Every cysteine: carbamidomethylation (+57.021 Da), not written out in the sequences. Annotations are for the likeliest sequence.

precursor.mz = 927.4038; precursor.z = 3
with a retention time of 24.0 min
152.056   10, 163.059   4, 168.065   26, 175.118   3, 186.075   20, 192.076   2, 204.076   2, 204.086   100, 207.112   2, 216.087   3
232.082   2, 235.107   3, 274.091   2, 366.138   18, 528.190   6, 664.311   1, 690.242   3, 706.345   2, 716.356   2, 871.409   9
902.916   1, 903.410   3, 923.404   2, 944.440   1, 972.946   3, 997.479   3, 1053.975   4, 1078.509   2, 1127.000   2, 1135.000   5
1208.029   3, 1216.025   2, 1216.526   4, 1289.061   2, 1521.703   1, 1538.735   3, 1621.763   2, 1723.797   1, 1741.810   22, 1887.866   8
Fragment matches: 175.12 [y1], 235.11 [b2], 664.31 [b6], 207.11 [a2], 168.07 [HexNAc-2H2O oxonium], 186.08 [HexNAc-H2O oxonium], 204.09 [HexNAc oxonium], 366.14 [HexHexNAc oxonium], 528.19 [Hex2HexNAc oxonium], 871.41 [Y1(2+)], 944.44 [Y1+Fuc(2+)], 972.95 [Y2(2+)], 1053.98 [Y3(2+)], 1135.00 [Y4(2+)], 1216.03 [Y5(2+)], 1538.74 [Y0], 1741.81 [Y1], 1887.87 [Y1+Fuc], 1216.53 [Y5(2+) M+1]
Sequences that fit:
1. AYVCGIQNSVSAN[+1241.4545]R - 0.90
Modified residues: an N-glycan of composition HexNAc3Hex3Fuc1 on N13; Calculated mass: 2779.1852 Da; Precursor error: +1.6 ppm; Explained intensity: 82%; Bond coverage: 3 of 13; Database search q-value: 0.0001

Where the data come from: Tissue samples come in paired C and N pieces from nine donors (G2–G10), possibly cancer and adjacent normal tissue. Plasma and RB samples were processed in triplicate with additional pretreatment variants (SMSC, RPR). Digestion was done with trypsin. Peptide fragmentation: HCD.